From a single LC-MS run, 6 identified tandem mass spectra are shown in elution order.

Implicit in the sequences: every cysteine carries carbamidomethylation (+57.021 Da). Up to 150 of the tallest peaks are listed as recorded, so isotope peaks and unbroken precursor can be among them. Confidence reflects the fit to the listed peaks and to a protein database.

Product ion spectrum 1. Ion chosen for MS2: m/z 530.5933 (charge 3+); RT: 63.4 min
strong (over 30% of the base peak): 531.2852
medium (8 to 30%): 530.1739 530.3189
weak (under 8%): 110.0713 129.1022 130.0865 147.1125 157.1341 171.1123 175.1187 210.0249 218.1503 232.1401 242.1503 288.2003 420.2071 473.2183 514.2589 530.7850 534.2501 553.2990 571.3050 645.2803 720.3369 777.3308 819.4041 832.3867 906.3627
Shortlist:
#1 EKLEALEDQNSDAK (99%)
Theoretical neutral mass: 1588.7580 Da; Intensity explained: 9%; Organism: Pseudomonas putida
Annotated peaks: 129.1022 y1-H2O, 130.0865 y1-NH3, 147.1125 y1, 218.1503 y2, 420.2071 y4, 534.2501 y5, 553.2990 b5-H2O, 571.3050 b5, 645.2803 y6-NH3, 777.3308 y7

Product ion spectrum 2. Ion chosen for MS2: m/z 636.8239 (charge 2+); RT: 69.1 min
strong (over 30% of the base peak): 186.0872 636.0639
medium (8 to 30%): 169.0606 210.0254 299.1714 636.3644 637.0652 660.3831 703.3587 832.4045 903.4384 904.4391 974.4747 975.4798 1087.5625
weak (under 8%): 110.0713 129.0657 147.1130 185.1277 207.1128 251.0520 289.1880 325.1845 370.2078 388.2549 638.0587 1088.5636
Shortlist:
#1 GQLAAEDAEVAAK (99%)
Theoretical neutral mass: 1271.6357 Da; Intensity explained: 57%; Organism: Pseudomonas putida
Annotated peaks: 147.1130 y1, 169.0606 b2-NH3, 185.1277 int LA, 186.0872 b2, 289.1880 y3, 299.1714 b3, 370.2078 b4, 388.2549 y4, 703.3587 y7, 832.4045 y8, 903.4384 y9, 904.4391 y9 isotope, 974.4747 y10, 975.4798 y10 isotope, 1087.5625 y11, 1088.5636 y11 isotope

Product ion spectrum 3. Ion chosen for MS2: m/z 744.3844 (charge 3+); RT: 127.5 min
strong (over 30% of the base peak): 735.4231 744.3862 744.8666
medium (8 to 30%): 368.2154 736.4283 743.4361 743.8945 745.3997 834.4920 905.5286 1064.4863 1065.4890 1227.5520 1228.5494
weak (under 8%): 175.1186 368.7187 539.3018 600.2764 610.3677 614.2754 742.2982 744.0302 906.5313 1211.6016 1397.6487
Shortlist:
#1 VADTVKYDGDYVAVPVNIHR (90%)
Theoretical neutral mass: 2230.1382 Da; Intensity explained: 74%; Organism: Pseudomonas putida
Annotated peaks: 175.1186 y1, 368.2154 y6++, 368.7187 y6++ isotope, 539.3018 y4, 614.2754 b11++, 735.4231 y6, 736.4283 y6 isotope, 744.3862 p+++, 834.4920 y7, 905.5286 y8, 906.5313 y8 isotope, 1064.4863 b10, 1065.4890 b10 isotope, 1227.5520 b11, 1228.5494 b11 isotope, 1397.6487 b13

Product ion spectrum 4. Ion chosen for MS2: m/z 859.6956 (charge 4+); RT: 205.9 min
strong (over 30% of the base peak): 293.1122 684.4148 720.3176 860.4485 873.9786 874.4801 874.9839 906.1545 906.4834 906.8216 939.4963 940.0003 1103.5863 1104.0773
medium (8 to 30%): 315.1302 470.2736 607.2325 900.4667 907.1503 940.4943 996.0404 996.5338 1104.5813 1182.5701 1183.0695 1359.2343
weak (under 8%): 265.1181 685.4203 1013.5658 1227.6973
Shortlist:
#1 YEADQIPAGATLSQLMPDGHLTLTIDPVKGQR (90%)
Theoretical neutral mass: 3434.7504 Da; Intensity explained: 80%; Organism: Pseudomonas putida
Annotated peaks: 265.1181 a2, 293.1122 b2, 315.1302 int ADQ, 607.2325 b5, 684.4148 y6, 685.4203 y6 isotope, 720.3176 b6, 873.9786 y16++, 874.4801 y16++ isotope, 874.9839 y16++ 2nd isotope, 906.1545 y26+++, 906.4834 y26+++ isotope, 906.8216 y26+++ 2nd isotope, 907.1503 y26+++ 3rd isotope, 939.4963 y17++, 940.0003 y17++ isotope, 940.4943 y17++ 2nd isotope, 996.0404 y18++, 996.5338 y18++ isotope, 1013.5658 y9, 1103.5863 y20++, 1227.6973 y11

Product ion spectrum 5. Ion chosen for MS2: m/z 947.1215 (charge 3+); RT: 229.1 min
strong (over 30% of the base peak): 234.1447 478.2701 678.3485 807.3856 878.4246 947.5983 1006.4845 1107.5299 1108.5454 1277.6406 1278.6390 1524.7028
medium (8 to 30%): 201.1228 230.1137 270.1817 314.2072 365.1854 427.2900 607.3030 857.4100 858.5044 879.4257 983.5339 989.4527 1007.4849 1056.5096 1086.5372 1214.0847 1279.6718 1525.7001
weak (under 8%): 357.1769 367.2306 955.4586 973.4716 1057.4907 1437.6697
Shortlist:
#1 LVGMGASIDELTQSCGLTQAEAELMSK (99%)
Theoretical neutral mass: 2838.3449 Da; Intensity explained: 74%; Organism: Pseudomonas putida
Annotated peaks: 201.1228 int SI, 230.1137 int TQ, 234.1447 y2, 270.1817 b3, 365.1854 y3, 478.2701 y4, 607.3030 y5, 678.3485 y6, 807.3856 y7, 878.4246 y8, 879.4257 y8 isotope, 955.4586 b10-H2O, 973.4716 b10, 989.4527 y9-NH3, 1006.4845 y9, 1007.4849 y9 isotope, 1086.5372 b11, 1107.5299 y10, 1277.6406 y12, 1278.6390 y12 isotope, 1437.6697 y13, 1524.7028 y14, 1525.7001 y14 isotope

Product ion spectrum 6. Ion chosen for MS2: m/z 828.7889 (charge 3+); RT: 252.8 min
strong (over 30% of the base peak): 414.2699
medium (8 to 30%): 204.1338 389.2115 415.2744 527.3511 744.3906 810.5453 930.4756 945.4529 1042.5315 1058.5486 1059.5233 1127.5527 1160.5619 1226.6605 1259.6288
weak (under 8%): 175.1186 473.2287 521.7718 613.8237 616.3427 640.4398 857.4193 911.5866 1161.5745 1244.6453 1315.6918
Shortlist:
#1 GMIRPDQFISVAEETGLIIPIGK (90%)
Theoretical neutral mass: 2483.3458 Da; Intensity explained: 60%; Organism: Pseudomonas putida
Annotated peaks: 204.1338 y2, 414.2699 y4, 415.2744 y4 isotope, 473.2287 b8++, 527.3511 y5, 613.8237 b11-H2O++, 640.4398 y6, 810.5453 y8, 857.4193 b16-H2O++, 911.5866 y9, 945.4529 b8, 1058.5486 b9, 1127.5527 b10-H2O, 1244.6453 b11, 1315.6918 b12

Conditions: Species of origin: Pseudomonas putida KT2440. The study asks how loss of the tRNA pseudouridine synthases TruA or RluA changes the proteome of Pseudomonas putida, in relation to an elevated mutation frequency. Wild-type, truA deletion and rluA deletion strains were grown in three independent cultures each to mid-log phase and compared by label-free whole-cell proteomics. Sample details: strain: PaW85 (KT2440 isogenic); material: whole cells; genotype: truA deletion; medium: M9 glucose + casamino acids; time: mid-log phase. Proteolysis was carried out with trypsin. MS/MS acquired on LTQ Orbitrap XL.